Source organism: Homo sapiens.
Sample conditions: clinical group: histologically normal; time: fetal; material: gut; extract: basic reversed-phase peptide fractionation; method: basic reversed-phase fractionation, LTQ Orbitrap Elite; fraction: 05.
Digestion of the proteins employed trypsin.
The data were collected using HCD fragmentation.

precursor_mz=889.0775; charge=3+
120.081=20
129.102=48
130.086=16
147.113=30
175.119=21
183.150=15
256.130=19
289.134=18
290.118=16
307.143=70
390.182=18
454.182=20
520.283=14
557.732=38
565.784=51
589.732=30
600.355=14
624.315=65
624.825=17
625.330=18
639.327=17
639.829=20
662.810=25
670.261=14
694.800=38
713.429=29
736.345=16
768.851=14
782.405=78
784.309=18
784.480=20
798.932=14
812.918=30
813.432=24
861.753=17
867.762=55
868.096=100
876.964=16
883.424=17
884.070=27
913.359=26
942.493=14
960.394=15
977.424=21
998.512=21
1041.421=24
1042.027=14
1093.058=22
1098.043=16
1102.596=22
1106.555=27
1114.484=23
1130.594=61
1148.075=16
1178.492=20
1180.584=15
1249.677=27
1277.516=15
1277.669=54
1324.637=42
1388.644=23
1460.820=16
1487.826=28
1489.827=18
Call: RKESVLAGC[Carbamidomethyl]EFPLHQENSEM[Oxidation]C[Carbamidomethyl]K (firm, 99%)
Calculated monoisotopic mass: 2664.2094 Da; Mass error: +0.5 ppm; Matched intensity: 33%; Cleavages seen: 12 of 21; Organism: Homo sapiens; Precursor neutral mass: 2664.211 Da; Residues the ladder does not order: R1-V5, G8-E10, P12-L13, Q15-E16, S18-E19
Peak labels: imm F = 120.081; y1-H2O = 129.102; y1-NH3 = 130.086; y1 = 147.113; y2-H2O = 289.134; y2-NH3 = 290.118; y2 = 307.143; y3-CH4SO = 390.182; y3 = 454.182; y9-CH4SO(2+) = 557.732; b10(2+) = 565.784; y9(2+) = 589.732; b5 = 600.355; b11(2+) = 639.327; b11(2+) isotope = 639.829; y5 = 670.261; y11(2+) = 694.800; b6 = 713.429; y6 = 784.309; b7 = 784.480; b14(2+) = 812.918